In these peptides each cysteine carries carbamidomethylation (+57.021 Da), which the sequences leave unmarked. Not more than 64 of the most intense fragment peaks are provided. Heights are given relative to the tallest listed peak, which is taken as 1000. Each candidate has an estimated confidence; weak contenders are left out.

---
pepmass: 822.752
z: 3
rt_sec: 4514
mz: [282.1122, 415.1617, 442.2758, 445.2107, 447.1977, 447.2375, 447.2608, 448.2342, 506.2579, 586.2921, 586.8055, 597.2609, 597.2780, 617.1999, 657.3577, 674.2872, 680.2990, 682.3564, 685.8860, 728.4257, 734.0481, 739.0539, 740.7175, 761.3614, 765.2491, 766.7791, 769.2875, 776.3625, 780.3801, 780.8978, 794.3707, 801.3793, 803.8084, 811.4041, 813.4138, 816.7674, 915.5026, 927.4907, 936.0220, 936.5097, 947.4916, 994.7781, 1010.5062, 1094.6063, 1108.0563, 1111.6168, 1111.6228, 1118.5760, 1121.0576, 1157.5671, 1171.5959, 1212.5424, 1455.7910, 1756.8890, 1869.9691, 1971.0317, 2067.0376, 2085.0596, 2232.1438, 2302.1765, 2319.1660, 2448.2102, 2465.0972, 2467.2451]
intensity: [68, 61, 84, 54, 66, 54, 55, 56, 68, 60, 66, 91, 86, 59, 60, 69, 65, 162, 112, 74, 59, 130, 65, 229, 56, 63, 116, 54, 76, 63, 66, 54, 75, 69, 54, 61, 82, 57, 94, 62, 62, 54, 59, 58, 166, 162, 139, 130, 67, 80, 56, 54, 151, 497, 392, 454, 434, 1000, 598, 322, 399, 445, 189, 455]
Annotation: y3 +YHK (447.2375), y7 (915.5026), y9 +PV (1111.6228), y12 +SEK (1455.7910), y14 +DW (1756.8890), y15 +L (1869.9691), y16 +T (1971.0317), y17 +N (2085.0596), y18 +F (2232.1438), y19 +S (2319.1660), b5 (597.2609), b13 2+ (776.3625), b17 2+ (1010.5062), y9-NH3 (1094.6063), y17-H2O (2067.0376), y18-NH3 2+ (1108.0563), y19-NH3 (2302.1765)
Putative peptide: FSFNTLDWSEKPVQLQVYHK (prob. 0.99)
PTMs: none
Formula: C116H168N28O32
Monoisotopic mass: 2465.2379 Da
Explained intensity: 52%
Residues whose order the peaks leave open: D7-W8, S9-K11, P12-V13, Q14-V17, Y18-K20

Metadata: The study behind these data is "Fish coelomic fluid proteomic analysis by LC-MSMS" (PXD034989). Protein cleavage by trypsin. The experiment used timsTOF Pro as its mass spectrometer.